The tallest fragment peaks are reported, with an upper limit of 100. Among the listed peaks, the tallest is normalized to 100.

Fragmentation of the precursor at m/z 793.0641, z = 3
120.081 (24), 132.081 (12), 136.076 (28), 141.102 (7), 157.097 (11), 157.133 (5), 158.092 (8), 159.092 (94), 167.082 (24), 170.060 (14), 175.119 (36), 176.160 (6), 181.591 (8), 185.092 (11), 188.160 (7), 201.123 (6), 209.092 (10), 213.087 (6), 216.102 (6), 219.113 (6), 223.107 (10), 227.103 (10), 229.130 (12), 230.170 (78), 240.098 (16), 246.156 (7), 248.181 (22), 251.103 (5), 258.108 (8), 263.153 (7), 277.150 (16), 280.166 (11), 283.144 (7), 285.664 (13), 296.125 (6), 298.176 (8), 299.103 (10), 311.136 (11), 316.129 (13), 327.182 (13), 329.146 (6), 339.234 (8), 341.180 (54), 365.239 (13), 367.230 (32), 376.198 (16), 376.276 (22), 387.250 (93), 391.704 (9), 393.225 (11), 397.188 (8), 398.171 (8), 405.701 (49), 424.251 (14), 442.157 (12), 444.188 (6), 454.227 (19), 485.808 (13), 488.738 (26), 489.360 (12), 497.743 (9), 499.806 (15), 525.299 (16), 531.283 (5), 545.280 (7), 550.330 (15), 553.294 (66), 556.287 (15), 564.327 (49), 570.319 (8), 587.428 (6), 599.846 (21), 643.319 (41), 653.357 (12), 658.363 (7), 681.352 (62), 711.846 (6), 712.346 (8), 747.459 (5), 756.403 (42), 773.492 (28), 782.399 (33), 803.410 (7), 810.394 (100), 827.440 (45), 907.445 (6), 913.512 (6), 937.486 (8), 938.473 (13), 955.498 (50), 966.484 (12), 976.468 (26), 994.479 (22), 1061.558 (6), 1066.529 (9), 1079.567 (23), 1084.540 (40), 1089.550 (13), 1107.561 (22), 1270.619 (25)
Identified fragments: y1 +R = 175.119 | y2 +A = 246.156 | y3 +F = 393.225 | y4 +Y = 556.287 | y5 +S = 643.319 | y6 +L = 756.403 | y7 +A = 827.440 | y8 +Q = 955.498 | y9 +E = 1084.540 | y10 +W = 1270.619 | b1 +(+229.16)-H = 367.230 | b2 +G = 424.251 | b3 +E = 553.294 | b3^2 = 277.150 | b4 +Q = 681.352 | b4^2 = 341.180 | b5 +E = 810.394 | b5^2 = 405.701 | b6 +P = 907.445 | b6^2 = 454.227 | b7 +S = 994.479 | b7^2 = 497.743 | b8 +L = 1107.561 | b10^2 +WE = 711.846 | y1-NH3 = 158.092 | y2-NH3 = 229.130 | y3-NH3 = 376.198 | y8-H2O = 937.486 | y8-NH3 = 938.473 | b5-NH3^2 = 397.188 | b7-H2O = 976.468 | b7-H2O^2 = 488.738 | b8-H2O = 1089.550 | b8-H2O^2 = 545.280 | a1 = 339.234 | a3 = 525.299 | a4 = 653.357 | a5 = 782.399 | a7 = 966.484 | a8 = 1079.567 | int(PS-CO) = 157.097 | int(PS-H2O) = 167.082 | int(PS) = 185.092 | int(SL) = 201.123 | int(EP-H2O) = 209.092 | int(FA) = 219.113 | int(SY-CO) = 223.107 | int(EP) = 227.103 | int(EQ-H2O) = 240.098 | int(SY) = 251.103 | int(EQ) = 258.108 | int(PSL-H2O) = 280.166 | int(PSL) = 298.176 | int(EQA-H2O) = 311.136 | int(WE) = 316.129 | int(EQA) = 329.146 | int(SYF) = 398.171 | int(WEQ) = 444.188 | Imm-F = 120.081 | Imm-Y = 136.076 | Imm-W = 159.092 | cleaved tag = 230.170 | b10^2+i = 712.346
Assignment: (+229.16)-HGEQEPSLWEQALSYFAR [confident]
Chemical formula: C105[13C]4H158N27[15N]O32 | Theoretical neutral mass: 2376.1701 Da | Precursor mass error: +0.1 ppm | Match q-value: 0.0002 | Observed mass: 2376.170 Da | Order not shown by the fragments: none

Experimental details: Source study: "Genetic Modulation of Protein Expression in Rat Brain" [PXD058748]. The biological source of the sample is Rattus norvegicus. Recorded for this sample: material: whole brain. For digestion, trypsin was used. The mass spectrometer used was Orbitrap Fusion, with HCD as the fragmentation method.